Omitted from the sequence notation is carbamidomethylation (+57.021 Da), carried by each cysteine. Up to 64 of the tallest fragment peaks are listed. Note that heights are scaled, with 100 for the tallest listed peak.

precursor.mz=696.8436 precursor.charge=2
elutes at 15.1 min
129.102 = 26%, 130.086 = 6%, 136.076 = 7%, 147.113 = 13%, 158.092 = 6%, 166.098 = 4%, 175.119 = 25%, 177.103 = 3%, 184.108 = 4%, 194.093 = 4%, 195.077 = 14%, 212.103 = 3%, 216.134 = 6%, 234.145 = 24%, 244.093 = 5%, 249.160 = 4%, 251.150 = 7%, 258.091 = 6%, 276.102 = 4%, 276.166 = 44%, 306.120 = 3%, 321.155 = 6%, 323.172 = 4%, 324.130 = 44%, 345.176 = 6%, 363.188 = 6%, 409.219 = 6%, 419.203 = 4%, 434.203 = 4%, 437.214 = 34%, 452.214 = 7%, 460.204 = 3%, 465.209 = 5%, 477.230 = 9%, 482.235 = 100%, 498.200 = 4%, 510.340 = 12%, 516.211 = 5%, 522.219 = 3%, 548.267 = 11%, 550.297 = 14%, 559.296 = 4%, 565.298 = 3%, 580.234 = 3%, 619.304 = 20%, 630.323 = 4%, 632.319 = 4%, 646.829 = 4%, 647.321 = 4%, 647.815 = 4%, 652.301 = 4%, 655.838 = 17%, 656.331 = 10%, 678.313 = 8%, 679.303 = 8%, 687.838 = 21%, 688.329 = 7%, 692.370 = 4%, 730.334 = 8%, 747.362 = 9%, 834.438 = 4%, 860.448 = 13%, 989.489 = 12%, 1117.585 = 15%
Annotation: y1-H2O+ 129.102; y2+ 234.145; precursor-H2O++ 687.838; y6+ 619.304; y10+ 1117.585; y8+ 860.448; y1+ 147.113; y9+ 989.489; y5+ 548.267; y4+ 477.230; y7+ 747.362; y7-NH3+ 730.334; precursor-NH3++ 688.329; y3+ 363.188; y3-H2O+ 345.176; y1-NH3+ 130.086; y2-H2O+ 216.134; b2-H2O+ 258.091; b4-NH3+ 516.211; y10++ 559.296; b2+ 276.102; y4-NH3+ 460.204; b2-CH4SO+ 212.103
Candidates, best first:
1. QM[+15.9949]KELQAANESK: 0.99
Calculated monoisotopic mass: 1391.6715 Da
Precursor error: +0.8 ppm

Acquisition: Organism of origin: Homo sapiens. Protein digestion was performed with trypsin. Fragmentation: HCD.